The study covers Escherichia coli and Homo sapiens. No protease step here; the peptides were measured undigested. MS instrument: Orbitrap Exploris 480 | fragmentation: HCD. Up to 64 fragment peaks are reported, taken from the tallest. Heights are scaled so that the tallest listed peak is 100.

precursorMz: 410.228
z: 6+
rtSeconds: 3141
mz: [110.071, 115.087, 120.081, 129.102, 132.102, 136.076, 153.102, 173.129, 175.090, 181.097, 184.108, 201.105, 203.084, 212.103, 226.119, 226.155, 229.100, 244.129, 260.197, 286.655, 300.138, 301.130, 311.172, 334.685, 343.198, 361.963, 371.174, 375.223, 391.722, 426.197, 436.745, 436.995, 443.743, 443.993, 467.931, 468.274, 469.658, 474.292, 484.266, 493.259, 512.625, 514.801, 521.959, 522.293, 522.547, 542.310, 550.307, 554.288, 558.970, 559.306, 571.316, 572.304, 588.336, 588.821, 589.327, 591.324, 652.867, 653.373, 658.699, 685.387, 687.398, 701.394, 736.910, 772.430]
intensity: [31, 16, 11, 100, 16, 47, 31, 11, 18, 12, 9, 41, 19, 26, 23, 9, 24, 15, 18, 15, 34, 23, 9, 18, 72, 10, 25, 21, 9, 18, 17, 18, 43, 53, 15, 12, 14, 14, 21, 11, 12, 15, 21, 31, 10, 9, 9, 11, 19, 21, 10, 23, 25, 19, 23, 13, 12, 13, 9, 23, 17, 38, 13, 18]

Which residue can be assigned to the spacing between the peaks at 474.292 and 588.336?
The residue matching the gap of 114.044 is asparagine (N), residue mass 114.043.

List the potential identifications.
PMAAPKVRFMTKIYHPNVDKL (98%)

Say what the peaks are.
343.198  y(6)^2+
136.076  immonium Y
201.105  a(2)
300.138  b(3)
110.071  immonium H
588.336  y(5)
371.174  b(4)
229.100  b(2)
685.387  y(6)
375.223  y(3)
260.197  y(2)
334.685  y(6)-NH3^2+
426.197  int(PNVD)
132.102  y(1)
474.292  y(4)
591.324  b(15)^3+
493.259  y(8)^2+
120.081  immonium F
542.310  int(KIYH)
311.172  int(PNV)

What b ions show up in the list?
b2, b3, b4 and b15.